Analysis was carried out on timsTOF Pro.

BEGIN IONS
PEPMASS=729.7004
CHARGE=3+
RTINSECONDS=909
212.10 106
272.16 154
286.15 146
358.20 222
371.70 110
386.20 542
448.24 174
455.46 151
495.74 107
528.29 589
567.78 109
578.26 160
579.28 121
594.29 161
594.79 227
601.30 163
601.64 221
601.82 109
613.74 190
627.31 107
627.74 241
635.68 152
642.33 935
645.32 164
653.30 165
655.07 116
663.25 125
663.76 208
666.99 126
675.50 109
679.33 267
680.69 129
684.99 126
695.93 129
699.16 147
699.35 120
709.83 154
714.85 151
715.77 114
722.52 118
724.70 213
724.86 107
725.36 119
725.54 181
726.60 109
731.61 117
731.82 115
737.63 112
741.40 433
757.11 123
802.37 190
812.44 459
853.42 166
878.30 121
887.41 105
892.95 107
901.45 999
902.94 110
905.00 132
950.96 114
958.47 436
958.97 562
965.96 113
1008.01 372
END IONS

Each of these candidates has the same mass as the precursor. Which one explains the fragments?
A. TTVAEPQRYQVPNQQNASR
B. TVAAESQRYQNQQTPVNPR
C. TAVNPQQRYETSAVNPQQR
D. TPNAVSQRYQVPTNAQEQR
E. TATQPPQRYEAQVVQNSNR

Option C: TAVNPQQRYETSAVNPQQR.

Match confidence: near certain
Assigned peaks:
| m/z | ion |
|---|---|
| 212.10 | internal NP |
| 272.16 | b3 |
| 286.15 | y2-NH3 |
| 386.20 | b4 |
| 448.24 | b8++ |
| 528.29 | y4 |
| 594.29 | b10++ |
| 594.79 | b10++ isotope |
| 642.33 | y5 |
| 679.33 | b12-H2O++ |
| 714.85 | b13-H2O++ |
| 724.86 | y12++ |
| 725.36 | y12++ isotope |
| 741.40 | y6 |
| 812.44 | y7 |
| 892.95 | y15-NH3++ |
| 901.45 | y15++ |
| 958.47 | y16++ |
| 958.97 | y16++ isotope |
| 1008.01 | y17++ |